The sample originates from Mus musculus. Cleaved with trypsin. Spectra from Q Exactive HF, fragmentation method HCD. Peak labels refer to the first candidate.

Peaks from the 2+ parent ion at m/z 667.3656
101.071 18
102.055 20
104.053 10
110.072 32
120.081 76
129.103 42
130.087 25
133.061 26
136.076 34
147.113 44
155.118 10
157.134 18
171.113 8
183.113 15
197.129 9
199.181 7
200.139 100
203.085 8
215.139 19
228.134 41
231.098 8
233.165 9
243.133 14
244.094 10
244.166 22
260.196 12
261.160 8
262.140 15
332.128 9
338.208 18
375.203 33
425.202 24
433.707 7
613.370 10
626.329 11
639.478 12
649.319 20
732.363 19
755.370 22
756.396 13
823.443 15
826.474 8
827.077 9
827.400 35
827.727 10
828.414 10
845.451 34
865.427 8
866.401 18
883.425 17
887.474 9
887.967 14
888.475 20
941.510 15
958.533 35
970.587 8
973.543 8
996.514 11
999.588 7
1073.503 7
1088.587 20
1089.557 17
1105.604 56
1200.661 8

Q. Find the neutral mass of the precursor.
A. Using (m/z − 1.00728) × 2, the mass is 1332.717 Da.

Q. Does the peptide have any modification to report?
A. Yes, as follows: cyclisation to pyroglutamate on the N-terminus.

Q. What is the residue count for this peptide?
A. It contains 11 residues.

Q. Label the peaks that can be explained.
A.
- immonium Q, 101.071
- immonium E, 102.055
- immonium H, 110.072
- y1-H2O, 129.103
- y1-NH3, 130.087
- y1, 147.113
- a2, 197.129
- b3, 338.208
- y7-NH3++, 433.707
- y5, 626.329
- y6, 755.370
- y7-H2O, 865.427
- y7-NH3, 866.401
- y7, 883.425
- y8, 996.514

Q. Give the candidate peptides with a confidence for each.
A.
1. [Gln->pyro-Glu]-QLLLQEVENHK (confidence 0.85)
2. NLFLIRVNTEN with an M+1 precursor (confidence 0.05)
Different peptides fit this precursor.

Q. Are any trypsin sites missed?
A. Count: 0.

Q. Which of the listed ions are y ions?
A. y1, y5, y6, y7 and y8.

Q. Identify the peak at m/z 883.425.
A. The peak at m/z 883.425 comes from y7, that is, the last 7 residues (QEVENHK), charge 1+.

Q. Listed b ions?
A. b3.